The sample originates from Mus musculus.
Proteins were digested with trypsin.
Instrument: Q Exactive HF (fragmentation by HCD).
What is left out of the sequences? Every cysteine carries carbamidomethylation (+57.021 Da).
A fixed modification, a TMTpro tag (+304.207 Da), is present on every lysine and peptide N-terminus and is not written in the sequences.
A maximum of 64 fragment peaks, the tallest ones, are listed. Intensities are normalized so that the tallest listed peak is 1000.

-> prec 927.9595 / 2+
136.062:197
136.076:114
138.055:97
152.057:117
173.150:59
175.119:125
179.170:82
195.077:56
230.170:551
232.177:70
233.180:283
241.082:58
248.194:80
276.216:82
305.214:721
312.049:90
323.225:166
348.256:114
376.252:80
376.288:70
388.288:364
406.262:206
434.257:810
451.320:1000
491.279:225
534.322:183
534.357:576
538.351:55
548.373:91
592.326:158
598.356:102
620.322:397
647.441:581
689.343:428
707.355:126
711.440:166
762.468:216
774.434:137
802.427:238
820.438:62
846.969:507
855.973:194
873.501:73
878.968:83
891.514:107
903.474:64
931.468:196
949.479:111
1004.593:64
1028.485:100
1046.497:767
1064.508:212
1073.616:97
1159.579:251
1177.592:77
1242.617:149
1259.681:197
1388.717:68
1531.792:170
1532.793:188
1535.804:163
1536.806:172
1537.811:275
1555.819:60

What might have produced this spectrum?
EGES(ph)LEDLM(ox)K (99%)

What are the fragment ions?
y1 451.320, y2 598.356, y3 711.440, b1 434.257, b2 491.279, b3 620.322, y2-CH4SO 534.357, y3-CH4SO 647.441, y4-CH4SO 762.468, y5-CH4SO 891.514, y6-CH4SO 1004.593, b4-H3PO4 689.343, b5-H3PO4 802.427, b6-H3PO4 931.468, b7-H3PO4 1046.497, b8-H3PO4 1159.579, a1 406.262, a3 592.326, p-H3PO4 2+ 878.968, intact tag 305.214

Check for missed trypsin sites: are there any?
The peptide contains none.

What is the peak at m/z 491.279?
m/z 491.279 is b2: the first 2 residues (EG), charge 1+.

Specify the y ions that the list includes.
y1, y2 and y3.